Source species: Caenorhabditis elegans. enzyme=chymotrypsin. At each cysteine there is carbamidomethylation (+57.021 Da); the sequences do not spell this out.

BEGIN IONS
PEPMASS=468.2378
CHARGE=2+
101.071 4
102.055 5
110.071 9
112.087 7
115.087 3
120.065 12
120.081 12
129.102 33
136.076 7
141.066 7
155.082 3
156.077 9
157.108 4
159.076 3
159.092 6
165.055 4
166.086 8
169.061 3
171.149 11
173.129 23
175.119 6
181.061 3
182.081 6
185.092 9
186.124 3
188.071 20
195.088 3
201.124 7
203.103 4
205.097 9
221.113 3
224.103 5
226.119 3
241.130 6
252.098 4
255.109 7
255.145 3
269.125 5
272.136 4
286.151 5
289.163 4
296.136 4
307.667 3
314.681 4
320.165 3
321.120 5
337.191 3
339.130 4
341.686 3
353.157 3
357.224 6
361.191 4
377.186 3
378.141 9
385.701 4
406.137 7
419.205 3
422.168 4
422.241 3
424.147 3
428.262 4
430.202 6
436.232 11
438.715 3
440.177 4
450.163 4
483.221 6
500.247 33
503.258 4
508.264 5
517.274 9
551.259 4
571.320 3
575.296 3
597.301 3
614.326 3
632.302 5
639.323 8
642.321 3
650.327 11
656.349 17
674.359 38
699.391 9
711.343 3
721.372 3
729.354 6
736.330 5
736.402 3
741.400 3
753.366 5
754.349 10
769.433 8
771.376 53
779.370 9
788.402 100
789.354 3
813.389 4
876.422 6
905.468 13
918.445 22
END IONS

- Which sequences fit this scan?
  REVDRNF
Probability correct: 0.99

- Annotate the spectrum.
  102.055 Imm-E, 112.087 Imm-R-17, 120.081 Imm-F, 166.086 y1, 269.125 b2-17, 286.151 b2, 320.165 b5-17^2, 357.224 a3, 377.186 b6-17^2, 385.701 b6^2, 419.205 y3-17, 436.232 y3, 483.221 b4-17, 500.247 b4, 551.259 y4, 639.323 b5-17, 650.327 y5, 656.349 b5, 753.366 b6-17, 779.370 y6

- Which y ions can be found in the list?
  y1, y3, y4, y5 and y6.

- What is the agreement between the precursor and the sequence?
  Calc. m/z 468.2383, error -1.1 ppm.

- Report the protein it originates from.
  Cyclin-H (cyh-1, A0A7R9SUL6), residues 273 to 279.